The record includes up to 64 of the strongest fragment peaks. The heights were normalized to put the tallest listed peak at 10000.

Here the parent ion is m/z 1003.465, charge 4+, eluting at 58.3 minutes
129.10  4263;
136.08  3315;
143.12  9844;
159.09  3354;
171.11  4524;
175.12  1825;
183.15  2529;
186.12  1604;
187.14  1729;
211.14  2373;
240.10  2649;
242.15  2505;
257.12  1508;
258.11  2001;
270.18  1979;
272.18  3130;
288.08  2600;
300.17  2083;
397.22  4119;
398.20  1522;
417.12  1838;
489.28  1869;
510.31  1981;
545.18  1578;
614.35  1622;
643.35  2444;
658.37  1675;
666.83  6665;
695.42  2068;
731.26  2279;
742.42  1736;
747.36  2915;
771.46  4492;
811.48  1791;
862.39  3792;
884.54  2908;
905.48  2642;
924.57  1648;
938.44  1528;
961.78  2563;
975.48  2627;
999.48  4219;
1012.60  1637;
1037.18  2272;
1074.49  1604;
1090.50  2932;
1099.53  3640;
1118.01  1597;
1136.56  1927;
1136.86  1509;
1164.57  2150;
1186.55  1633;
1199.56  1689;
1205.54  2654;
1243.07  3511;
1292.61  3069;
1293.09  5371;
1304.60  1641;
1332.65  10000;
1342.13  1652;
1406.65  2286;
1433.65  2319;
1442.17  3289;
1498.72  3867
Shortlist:
1) AVDGDEQ(+0.98)WILAEVVSYSHATNKYEVDDIDEEGKER: 90%
2) AVDGDEQWILAEVVSYSHATNKYEVDDIDEEGKER as its M+1 isotope: 10%
Deamidation and a 13C precursor both add about 1 Da.
PTMs: deamidation on Q7 | Matched intensity: 48% | Bond coverage: 19 of 34 | Protein match: SAGA-associated factor 29 (SGF29, Q96ES7) | Location: 168-202 | Species: Homo sapiens
Peak assignments for the leading candidate: 136.08 = imm(Y), 143.12 = a2+, 159.09 = imm(W), 171.11 = b2+, 175.12 = y1+, 186.12 = GK internal, 272.18 = WI-CO internal, 288.08 = DGD internal, 300.17 = WI internal, 417.12 = DGDE internal, 489.28 = y4+, 747.36 = y6+, 862.39 = y7+, 961.78 = y25+++, 975.48 = y8+, 999.48 = y26+++, 1037.18 = y27+++, 1074.49 = y18++, 1090.50 = y9+, 1118.01 = y19++, 1199.56 = b11+, 1205.54 = y10+, 1243.07 = y21++, 1292.61 = y22++, 1304.60 = y11+, 1342.13 = y23++, 1406.65 = y24++, 1433.65 = y12+, 1442.17 = y25++, 1498.72 = y26++

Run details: Organism of origin: Homo sapiens. The protein sample was treated with trypsin for digestion. Frag. method: HCD.